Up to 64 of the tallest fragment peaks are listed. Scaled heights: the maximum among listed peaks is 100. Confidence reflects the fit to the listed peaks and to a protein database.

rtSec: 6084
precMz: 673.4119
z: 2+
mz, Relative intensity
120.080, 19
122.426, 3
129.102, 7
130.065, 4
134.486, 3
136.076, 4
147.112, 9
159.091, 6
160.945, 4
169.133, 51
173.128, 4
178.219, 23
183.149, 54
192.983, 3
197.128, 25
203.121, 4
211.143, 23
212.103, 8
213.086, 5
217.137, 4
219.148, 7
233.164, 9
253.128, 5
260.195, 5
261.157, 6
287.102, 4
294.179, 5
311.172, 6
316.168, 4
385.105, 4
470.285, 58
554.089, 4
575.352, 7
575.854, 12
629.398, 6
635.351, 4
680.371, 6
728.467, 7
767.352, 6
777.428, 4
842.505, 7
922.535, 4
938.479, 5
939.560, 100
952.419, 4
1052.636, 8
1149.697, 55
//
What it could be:
* PVPLPNVNAAILK (99%)
Modified residues: none
Elemental formula: C63H108N16O16
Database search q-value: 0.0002
Protein: S-phase kinase-associated protein 1 (SKP1, P63208)
Protein positions: 44-56
Taxon: Homo sapiens
Measured neutral mass: 1344.809 Da
Cleavage: one end was not made by the enzyme
Residues whose order the peaks leave open: P1-V2, N8-I11
Peak annotations:
ion	m/z
y1-H2O	129.102
y1	147.112
a2	169.133
PL-CO internal	183.149
b2	197.128
PL internal	211.143
PN internal	212.103
y2	260.195
b3	294.179
PNV internal	311.172
y9^2	470.285
y11^2	575.352
y6	629.398
PLPNVN internal	635.351
y7	728.467
y8	842.505
y9-NH3	922.535
y9	939.560
y10	1052.636
y11	1149.697

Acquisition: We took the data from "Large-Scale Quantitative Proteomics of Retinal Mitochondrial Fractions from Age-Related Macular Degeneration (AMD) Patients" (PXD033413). organism=Homo sapiens. Sample details: material: retinal pigment epithelium, organelle-enriched fraction; clinical group: early AMD (Minnesota Grading System stage 2). Cleaved with trypsin. Acquisition was done on Orbitrap Fusion Lumos.